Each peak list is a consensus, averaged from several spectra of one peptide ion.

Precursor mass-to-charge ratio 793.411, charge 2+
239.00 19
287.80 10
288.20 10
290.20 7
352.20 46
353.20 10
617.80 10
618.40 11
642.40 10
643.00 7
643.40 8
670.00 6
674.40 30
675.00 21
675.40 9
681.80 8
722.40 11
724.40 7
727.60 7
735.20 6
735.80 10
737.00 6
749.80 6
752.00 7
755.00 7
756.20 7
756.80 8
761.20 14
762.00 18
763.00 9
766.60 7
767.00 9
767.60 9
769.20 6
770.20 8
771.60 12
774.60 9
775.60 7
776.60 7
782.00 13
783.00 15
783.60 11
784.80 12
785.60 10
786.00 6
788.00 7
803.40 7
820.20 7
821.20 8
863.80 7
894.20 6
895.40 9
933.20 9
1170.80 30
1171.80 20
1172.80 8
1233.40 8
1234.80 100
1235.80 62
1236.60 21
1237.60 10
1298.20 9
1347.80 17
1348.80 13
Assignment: THLPGFIQM[Oxidation]AGELR
How sure: 0.90
Next best: nothing close
Modifications: oxidation on M9 | Monoisotopic mass: 1584.8082 Da | Intensity explained: 40% | Stretches of unproven order: T1-H2, P4-I7, Q8-E12, L13-R14
Assigned peaks: b2 at 239.00, y2 at 288.20, b3 at 352.20, b3 iso1 at 353.20, y11 2+ at 617.80, y12 2+ or y6-H2O at 674.40, b7 at 766.60, y7-NH3 at 803.40, y7 at 820.20, y11 at 1234.80, y11 iso1 at 1235.80, y12 at 1347.80, y12 iso1 at 1348.80

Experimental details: Biological source: Danio rerio. The experiment used CID for fragmentation. Low-resolution MS/MS; allow 0.5 m/z on fragment masses.